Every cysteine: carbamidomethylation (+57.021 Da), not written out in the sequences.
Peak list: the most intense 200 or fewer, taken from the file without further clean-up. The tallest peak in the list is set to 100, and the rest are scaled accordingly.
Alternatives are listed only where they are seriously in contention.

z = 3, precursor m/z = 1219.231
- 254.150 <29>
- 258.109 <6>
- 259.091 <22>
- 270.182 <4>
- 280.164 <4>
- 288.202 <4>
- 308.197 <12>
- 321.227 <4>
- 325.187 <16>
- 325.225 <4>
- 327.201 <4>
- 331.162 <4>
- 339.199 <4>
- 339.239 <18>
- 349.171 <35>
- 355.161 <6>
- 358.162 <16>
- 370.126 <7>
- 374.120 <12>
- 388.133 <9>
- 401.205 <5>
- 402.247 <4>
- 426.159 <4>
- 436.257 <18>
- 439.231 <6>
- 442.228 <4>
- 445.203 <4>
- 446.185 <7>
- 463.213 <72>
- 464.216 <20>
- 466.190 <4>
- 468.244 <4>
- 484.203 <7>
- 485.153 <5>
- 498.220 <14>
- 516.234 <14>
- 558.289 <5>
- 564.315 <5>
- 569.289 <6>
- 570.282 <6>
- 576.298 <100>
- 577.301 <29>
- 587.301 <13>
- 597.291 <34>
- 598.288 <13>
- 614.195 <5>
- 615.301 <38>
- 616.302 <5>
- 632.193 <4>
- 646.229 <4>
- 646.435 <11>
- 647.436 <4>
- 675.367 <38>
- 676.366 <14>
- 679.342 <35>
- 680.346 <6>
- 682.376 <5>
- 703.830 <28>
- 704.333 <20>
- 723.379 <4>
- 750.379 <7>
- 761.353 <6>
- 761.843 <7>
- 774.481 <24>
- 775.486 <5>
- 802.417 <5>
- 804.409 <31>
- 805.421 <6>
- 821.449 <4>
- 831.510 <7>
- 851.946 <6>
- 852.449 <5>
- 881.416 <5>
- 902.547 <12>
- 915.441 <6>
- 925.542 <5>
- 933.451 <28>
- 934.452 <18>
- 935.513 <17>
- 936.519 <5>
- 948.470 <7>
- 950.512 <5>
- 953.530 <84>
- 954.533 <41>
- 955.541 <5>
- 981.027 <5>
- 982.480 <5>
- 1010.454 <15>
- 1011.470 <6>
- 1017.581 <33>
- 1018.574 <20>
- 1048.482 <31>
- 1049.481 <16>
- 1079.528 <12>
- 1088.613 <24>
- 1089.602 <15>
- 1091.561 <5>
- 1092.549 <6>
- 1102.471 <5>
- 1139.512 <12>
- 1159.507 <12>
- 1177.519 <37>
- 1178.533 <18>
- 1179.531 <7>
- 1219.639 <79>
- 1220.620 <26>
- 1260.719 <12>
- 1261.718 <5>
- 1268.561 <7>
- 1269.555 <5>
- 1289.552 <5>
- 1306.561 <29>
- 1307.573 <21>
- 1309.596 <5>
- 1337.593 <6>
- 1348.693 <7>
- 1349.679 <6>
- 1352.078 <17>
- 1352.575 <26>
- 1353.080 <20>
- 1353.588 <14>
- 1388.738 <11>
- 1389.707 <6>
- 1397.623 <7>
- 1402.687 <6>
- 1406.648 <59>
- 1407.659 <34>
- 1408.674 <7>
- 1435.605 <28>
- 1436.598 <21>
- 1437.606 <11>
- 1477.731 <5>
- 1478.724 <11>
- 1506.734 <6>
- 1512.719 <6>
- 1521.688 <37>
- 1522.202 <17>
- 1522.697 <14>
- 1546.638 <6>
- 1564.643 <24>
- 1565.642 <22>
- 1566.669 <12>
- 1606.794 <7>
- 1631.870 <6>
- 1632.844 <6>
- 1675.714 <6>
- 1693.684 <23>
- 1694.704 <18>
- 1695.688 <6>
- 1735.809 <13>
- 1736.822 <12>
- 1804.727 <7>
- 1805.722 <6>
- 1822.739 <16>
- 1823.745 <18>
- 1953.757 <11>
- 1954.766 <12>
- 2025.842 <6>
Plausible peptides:
1) GTIEDVPKLPPLQGADAMEEEEEEDEEVLNDSK [0.99]
Formula: C153H243N37O64S; Calculated monoisotopic mass: 3654.6618 Da; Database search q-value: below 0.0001; Precursor neutral mass: 3654.671 Da; Residues the ladder does not order: G1-E4, P7-L9, P10-L12, Q13-D16, D31-K33
Interpreted peaks:
| m/z | ion |
|---|---|
| 349.17 | y3 +DSK |
| 463.21 | y4 +N |
| 576.30 | y5 +L |
| 675.37 | y6 +V |
| 804.41 | y7 +E |
| 933.45 | y8 +E |
| 1048.48 | y9 +D |
| 1177.52 | y10 +E |
| 1306.56 | y11 +E |
| 1435.61 | y12 +E |
| 1564.64 | y13 +E |
| 1693.68 | y14 +E |
| 1822.74 | y15 +E |
| 1953.76 | y16 +M |
| 1352.08 | y24++ |
| 401.21 | b4 |
| 516.23 | b5 +D |
| 615.30 | b6 +V |
| 953.53 | b9 +PKL |
| 1260.72 | b12 +PPL |
| 1631.87 | b16 |
| 851.95 | b17++ +A |
| 331.16 | y3-H2O |
| 445.20 | y4-H2O |
| 446.19 | y4-NH3 |
| 558.29 | y5-H2O |
| 915.44 | y8-H2O |
| 1159.51 | y10-H2O |
| 1289.55 | y11-NH3 |
| 1546.64 | y13-H2O |
| 1804.73 | y15-H2O |
| 254.15 | b3-H2O |
| 498.22 | b5-H2O |
| 597.29 | b6-H2O |
| 935.51 | b9-H2O |
| 587.30 | a6 |
| 258.11 | ADA internal |
| 259.09 | EE internal |
| 308.20 | LPP internal |
| 325.23 | VPK internal |
| 327.20 | VLN internal |
| 339.24 | PKL internal |
| 358.16 | IED internal |
| 370.13 | EEE-H2O internal |
| 374.12 | EED internal |
| 388.13 | EEE internal |
| 436.26 | PPLQ internal |
| 442.23 | VLND internal |
| 564.32 | PPLQGA internal |
| 464.22 | y4 isotope |
| 577.30 | y5 isotope |
| 616.30 | b6 isotope |
| 676.37 | y6 isotope |
| 852.45 | b17++ isotope |
| 934.45 | y8 isotope |
| 936.52 | b9-H2O isotope |
| 954.53 | b9 isotope |
| 955.54 | b9 2nd isotope |
| 1049.48 | y9 isotope |
| 1261.72 | b12 isotope |
| 1307.57 | y11 isotope |
| 1352.58 | y24++ isotope |
| 1353.08 | y24++ 2nd isotope |
| 1353.59 | y24++ 3rd isotope |
| 1436.60 | y12 isotope |
| 1437.61 | y12 2nd isotope |
| 1565.64 | y13 isotope |
| 1805.72 | y15-H2O isotope |
| 1823.75 | y15 isotope |
| 1954.77 | y16 isotope |

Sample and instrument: Species sampled: Dreissena polymorpha. The enzyme used for digestion was trypsin. Which instrument? Q Exactive HF.